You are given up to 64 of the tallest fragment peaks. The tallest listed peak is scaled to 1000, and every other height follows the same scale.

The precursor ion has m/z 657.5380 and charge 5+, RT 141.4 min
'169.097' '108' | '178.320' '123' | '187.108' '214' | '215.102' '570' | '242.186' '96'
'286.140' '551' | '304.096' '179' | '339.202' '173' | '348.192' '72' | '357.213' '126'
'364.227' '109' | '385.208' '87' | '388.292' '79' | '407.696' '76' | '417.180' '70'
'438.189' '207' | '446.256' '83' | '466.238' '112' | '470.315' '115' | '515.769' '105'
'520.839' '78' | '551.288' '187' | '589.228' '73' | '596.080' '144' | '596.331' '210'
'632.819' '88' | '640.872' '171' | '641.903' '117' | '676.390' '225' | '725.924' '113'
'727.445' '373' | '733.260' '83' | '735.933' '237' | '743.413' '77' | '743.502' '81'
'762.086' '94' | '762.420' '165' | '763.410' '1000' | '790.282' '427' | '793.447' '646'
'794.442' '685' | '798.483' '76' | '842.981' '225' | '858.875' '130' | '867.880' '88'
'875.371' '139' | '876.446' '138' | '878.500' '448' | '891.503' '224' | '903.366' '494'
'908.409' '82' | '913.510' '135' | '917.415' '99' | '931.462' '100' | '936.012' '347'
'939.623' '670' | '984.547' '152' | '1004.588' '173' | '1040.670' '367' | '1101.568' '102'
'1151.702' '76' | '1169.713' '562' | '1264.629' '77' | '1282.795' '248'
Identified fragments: y4 466.238, y7 +PSL 763.410, y8 +K 891.503, y8²⁺ 446.256, y9 +L 1004.588, y11²⁺ +YL 640.872, y12²⁺ +A 676.390, y13²⁺ +V 725.924, y22³⁺ 762.086, y23³⁺ +P 794.442, b3 +GDM 304.096, b6 +EHY 733.260, b7 +G 790.282, b8 +I 903.366, b17²⁺ 867.880, b18²⁺ +V 917.415, b17-H2O²⁺ 858.875, b18-H2O²⁺ 908.409, a8 875.371, AYL internal 348.192, y22³⁺ M+1 762.420
Shortlist:
- GDMEHYGIPGGPVHDATVVAYLLKPSLFSGR | highly likely
Modified residues: none | Elemental formula: C149H227N39O43S | Precursor mass error: +1.2 ppm | Explained intensity: 35% | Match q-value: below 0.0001 | Observed mass: 3282.654 Da | Residues the ladder does not order: G1-M3, E4-Y6, G10-T17, Y21-L22, P25-L27, F28-R31

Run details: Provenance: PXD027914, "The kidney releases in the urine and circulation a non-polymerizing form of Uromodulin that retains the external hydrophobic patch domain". Sample details: organism: Homo sapiens; method: Orbitrap Fusion Lumos, trypsin digest, EThcD. Digestion protease: trypsin. The fragmentation method was HCD.